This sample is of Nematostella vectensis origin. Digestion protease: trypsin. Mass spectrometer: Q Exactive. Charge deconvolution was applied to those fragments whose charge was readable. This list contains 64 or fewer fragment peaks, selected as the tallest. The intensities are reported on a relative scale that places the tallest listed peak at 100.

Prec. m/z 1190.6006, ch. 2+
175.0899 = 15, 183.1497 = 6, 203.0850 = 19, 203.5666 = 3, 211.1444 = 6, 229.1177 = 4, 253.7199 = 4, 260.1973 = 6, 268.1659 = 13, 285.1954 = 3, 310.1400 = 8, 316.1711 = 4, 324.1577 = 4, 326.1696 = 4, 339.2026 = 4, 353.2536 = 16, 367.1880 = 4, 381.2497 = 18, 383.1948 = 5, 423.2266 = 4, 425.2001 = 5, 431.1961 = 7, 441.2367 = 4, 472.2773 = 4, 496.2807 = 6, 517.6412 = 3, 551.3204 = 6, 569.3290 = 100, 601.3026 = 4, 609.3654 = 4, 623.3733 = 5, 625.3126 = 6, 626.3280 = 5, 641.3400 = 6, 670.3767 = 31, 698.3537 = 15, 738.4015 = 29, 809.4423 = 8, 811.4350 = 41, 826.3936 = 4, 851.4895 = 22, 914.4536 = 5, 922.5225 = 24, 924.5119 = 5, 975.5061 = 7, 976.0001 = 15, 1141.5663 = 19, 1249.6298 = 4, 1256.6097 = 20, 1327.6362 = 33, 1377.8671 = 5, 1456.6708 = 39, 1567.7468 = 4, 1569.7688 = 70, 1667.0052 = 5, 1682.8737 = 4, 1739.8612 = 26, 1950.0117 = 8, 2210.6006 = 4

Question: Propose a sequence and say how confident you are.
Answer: AMLDPLGILEADLNEDTPPDLK, very strong

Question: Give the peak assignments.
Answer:
260.1973  y2
472.2773  y4
569.3290  y5
670.3767  y6
914.4536  y8
1141.5663  y10
1256.6097  y11
1327.6362  y12
1456.6708  y13
1569.7688  y14
1682.8737  y15
1739.8612  y16
1950.0117  y18
975.5061  y18++
203.0850  b2
316.1711  b3
431.1961  b4
641.3400  b6
698.3537  b7
811.4350  b8
924.5119  b9
551.3204  y5-H2O
175.0899  a2
183.1497  int PL-CO
211.1444  int PL
229.1177  int LD
268.1659  int PLG
310.1400  int PPD
326.1696  int LDP
381.2497  int PLGI
383.1948  int DPLG
423.2266  int PPDL
623.3733  int PLGILE
976.0001  y18++ iso1

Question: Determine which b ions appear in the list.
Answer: b2, b3, b4, b6, b7, b8 and b9.

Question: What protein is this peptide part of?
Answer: 2-oxoglutarate dehydrogenase complex component E1 (NEMVEDRAFT_v1g189628, A7SGK7), residues 83 to 104.

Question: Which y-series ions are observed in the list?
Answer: y2, y4, y5, y6, y8, y10, y11, y12, y13, y14, y15, y16 and y18.